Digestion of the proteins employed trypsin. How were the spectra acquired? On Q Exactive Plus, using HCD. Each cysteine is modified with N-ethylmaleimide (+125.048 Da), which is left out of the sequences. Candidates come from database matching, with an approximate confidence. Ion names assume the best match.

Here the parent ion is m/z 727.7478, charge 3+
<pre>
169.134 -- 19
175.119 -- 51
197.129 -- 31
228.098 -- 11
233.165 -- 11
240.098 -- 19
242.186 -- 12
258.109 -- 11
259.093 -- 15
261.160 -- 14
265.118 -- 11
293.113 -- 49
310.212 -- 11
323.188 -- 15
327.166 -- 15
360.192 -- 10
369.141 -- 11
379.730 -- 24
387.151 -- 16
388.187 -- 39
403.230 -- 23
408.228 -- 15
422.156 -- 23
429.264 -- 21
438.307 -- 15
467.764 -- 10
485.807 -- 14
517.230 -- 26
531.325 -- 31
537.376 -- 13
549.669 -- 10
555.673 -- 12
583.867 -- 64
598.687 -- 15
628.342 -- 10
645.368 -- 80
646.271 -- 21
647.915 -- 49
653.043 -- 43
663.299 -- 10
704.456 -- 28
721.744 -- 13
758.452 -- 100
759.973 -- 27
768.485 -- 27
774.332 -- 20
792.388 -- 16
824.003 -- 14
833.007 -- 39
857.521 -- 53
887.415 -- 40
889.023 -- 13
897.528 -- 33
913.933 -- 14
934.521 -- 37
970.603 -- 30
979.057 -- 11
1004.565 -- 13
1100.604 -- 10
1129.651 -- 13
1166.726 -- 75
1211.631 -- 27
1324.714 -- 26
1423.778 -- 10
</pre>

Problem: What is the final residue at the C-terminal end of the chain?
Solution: Arginine (R).

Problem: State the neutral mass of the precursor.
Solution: Using (m/z − 1.00728) × 3, the mass is 2180.222 Da.

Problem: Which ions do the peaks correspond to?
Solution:
y6 758.452
y5 645.368
y10 1166.726
y10++ 583.867
y7 857.521
y1 175.119
internal YE 293.113
y11++ 647.915
y16+++ 653.043
b7 887.415
b3 388.187
y14++ 833.007
y15++ 897.528
y4 531.325
a2 197.129
y8 970.603
y12++ 704.456
y13-NH3++ 759.973
y13++ 768.485
b10 1211.631
b4 517.230
b11 1324.714
y6++ 379.730
y3 403.230
internal YEE 422.156
b5 646.271
y7++ 429.264
b6 774.332
internal EQ-H2O 240.098
internal EEQ 387.151
internal EE 259.093
y5++ 323.188
y15+++ 598.687
internal LKPV 438.307
y14-H2O++ 824.003
y8++ 485.807
precursor-H2O+++ 721.744
y15-NH3++ 889.023
internal LK 242.186
internal EQ 258.109
y16++ 979.057
internal EEQ-H2O 369.141
internal PVL 310.212
internal YE-CO 265.118
a3 360.192
b12 1423.778
y5-NH3 628.342

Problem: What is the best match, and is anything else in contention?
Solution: [Gln->pyro-Glu]-QIYEEQLKPVLVLNKLDR
How sure: confident, 99%
Other possibilities: none